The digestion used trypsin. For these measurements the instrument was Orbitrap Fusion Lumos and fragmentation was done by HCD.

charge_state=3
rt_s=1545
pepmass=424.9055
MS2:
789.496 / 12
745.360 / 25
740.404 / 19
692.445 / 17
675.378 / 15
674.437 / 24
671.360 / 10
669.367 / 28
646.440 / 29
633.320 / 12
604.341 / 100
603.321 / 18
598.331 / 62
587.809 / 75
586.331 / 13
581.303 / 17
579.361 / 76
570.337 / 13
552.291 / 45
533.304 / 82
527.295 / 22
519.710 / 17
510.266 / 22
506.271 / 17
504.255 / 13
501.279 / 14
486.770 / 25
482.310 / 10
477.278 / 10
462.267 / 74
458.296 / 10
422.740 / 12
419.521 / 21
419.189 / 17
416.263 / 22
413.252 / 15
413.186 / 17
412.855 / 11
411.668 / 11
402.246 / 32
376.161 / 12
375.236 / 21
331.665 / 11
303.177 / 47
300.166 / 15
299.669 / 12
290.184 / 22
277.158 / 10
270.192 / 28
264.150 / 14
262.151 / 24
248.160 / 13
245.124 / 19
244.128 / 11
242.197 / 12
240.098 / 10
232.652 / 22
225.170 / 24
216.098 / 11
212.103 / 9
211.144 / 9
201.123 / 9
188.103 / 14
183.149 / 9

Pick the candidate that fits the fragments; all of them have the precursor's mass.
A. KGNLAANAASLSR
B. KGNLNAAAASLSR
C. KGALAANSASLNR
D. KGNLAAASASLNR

B, namely KGNLNAAAASLSR.

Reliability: high
Peak labels:
y(2) 262.15
y(3) 375.24
y(4) 462.27
y(5) 533.30
y(6) 604.34
y(7) 675.38
b(3) 300.17
b(4) 413.25
b(5) 527.30
b(5)^2+ 264.15
b(6) 598.33
b(6)^2+ 299.67
b(7) 669.37
b(8) 740.40
y(2)-17 245.12
y(6)-18 586.33
b(5)-17 510.27
b(6)-17 581.30
a(6) 570.34